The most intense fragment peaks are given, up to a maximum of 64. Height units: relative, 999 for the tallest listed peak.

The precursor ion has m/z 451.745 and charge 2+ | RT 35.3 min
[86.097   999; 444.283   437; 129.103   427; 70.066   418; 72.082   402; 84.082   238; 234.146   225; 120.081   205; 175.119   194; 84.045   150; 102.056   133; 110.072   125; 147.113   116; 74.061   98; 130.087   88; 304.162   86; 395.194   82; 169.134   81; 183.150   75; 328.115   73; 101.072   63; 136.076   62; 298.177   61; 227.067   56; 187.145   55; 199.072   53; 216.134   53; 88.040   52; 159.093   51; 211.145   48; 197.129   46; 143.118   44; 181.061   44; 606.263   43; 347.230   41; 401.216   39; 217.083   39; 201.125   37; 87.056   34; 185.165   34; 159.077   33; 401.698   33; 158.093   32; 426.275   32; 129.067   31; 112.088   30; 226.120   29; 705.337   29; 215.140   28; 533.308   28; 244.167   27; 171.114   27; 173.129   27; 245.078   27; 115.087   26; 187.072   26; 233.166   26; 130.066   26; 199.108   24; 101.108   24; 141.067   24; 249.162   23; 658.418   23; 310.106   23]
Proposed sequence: EDTLPLSK (firm, 99%)
Formula: C39H67N9O15; Calculated mass: 901.4757 Da; Explained intensity: 66%; Organism: Homo sapiens; Precursor neutral mass: 901.475 Da
Interpreted peaks:
[86.097   999 "immonium L/I"; 444.283   437 "y4"; 129.103   427 "y1-H2O"; 70.066   418 "immonium P"; 72.082   402 "?"; 84.082   238 "immonium K-NH3"; 234.146   225 "y2"; 120.081   205 "?"; 175.119   194 "?"; 84.045   150 "immonium E-H2O"; 102.056   133 "a1"; 110.072   125 "?"; 147.113   116 "y1"; 74.061   98 "immonium T"; 130.087   88 "y1-NH3"; 304.162   86 "?"; 395.194   82 "?"; 169.134   81 "?"; 183.150   75 "int LP-CO"; 328.115   73 "b3-H2O"; 101.072   63 "?"; 136.076   62 "?"; 298.177   61 "int PLS"; 227.067   56 "b2-H2O"; 187.145   55 "int TL-CO"; 199.072   53 "?"; 216.134   53 "y2-H2O"; 88.040   52 "immonium D"; 159.093   51 "?"; 211.145   48 "int LP"; 197.129   46 "int TL-H2O"; 143.118   44 "?"; 181.061   44 "?"; 606.263   43 "?"; 347.230   41 "y3"; 401.216   39 "?"; 217.083   39 "a2"; 201.125   37 "int LS"; 87.056   34 "?"; 185.165   34 "?"; 159.077   33 "?"; 401.698   33 "?"; 158.093   32 "?"; 426.275   32 "y4-H2O"; 129.067   31 "?"; 112.088   30 "?"; 226.120   29 "?"; 705.337   29 "?"; 215.140   28 "int TL"; 533.308   28 "?"; 244.167   27 "?"; 171.114   27 "?"; 173.129   27 "int LS-CO"; 245.078   27 "b2"; 115.087   26 "?"; 187.072   26 "?"; 233.166   26 "?"; 130.066   26 "?"; 199.108   24 "?"; 101.108   24 "immonium K"; 141.067   24 "?"; 249.162   23 "?"; 658.418   23 "y6"; 310.106   23 "?"]

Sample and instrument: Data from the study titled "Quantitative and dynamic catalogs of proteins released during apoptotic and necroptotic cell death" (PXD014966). The specimen is from Homo sapiens. The study maps proteins released by human myeloid cells undergoing TNF-induced apoptosis or necroptosis using label-free proteomics in time-course experiments. These runs are total proteomes of cells treated with vehicle, a caspase inhibitor, or TNF plus a SMAC mimetic for 1 to 7 hours. Conditions of this sample: treatment: vehicle (DMSO); time: 7 h; method: label-free. Digested with trypsin. The experiment used HCD for fragmentation.